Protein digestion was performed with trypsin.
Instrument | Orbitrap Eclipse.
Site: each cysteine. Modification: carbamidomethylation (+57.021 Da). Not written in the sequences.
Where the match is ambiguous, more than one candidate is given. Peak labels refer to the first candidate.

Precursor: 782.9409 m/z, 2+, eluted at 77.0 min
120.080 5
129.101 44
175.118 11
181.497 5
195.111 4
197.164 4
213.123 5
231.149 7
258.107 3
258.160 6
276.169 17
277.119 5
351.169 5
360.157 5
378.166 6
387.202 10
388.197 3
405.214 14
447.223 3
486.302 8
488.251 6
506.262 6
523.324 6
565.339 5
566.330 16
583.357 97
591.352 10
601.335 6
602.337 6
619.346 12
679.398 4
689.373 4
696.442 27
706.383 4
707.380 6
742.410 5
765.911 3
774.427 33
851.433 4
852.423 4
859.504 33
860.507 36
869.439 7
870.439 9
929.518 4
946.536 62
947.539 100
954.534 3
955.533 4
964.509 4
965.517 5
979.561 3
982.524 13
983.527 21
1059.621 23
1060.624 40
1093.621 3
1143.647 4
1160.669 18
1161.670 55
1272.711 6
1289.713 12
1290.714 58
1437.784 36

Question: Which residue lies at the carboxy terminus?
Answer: That is arginine (R).

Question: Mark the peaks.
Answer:
- 120.080: immonium F
- 175.118: y1
- 195.111: int(PP)
- 258.160: b2-H2O
- 276.169: b2
- 277.119: int(FE)
- 360.157: int(FET-H2O)
- 378.166: int(FET)
- 387.202: b3-H2O
- 405.214: b3
- 486.302: y4
- 488.251: b4-H2O
- 506.262: b4
- 566.330: y5-NH3
- 583.357: y5
- 591.352: a5
- 601.335: b5-H2O
- 619.346: b5
- 696.442: y6
- 706.383: b6
- 774.427: parent-NH3^2
- 851.433: b7-H2O
- 852.423: b7-NH3
- 859.504: y7
- 860.507: y7 iso1
- 869.439: b7
- 929.518: y8-NH3
- 946.536: y8
- 954.534: a8
- 964.509: b8-H2O
- 982.524: b8
- 1059.621: y9
- 1143.647: y10-NH3
- 1160.669: y10
- 1289.713: b11

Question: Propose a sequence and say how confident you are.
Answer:
1. KFETLSYLPPLTR [99%]

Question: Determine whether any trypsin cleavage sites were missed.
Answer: Yes: after K1 (1 in all).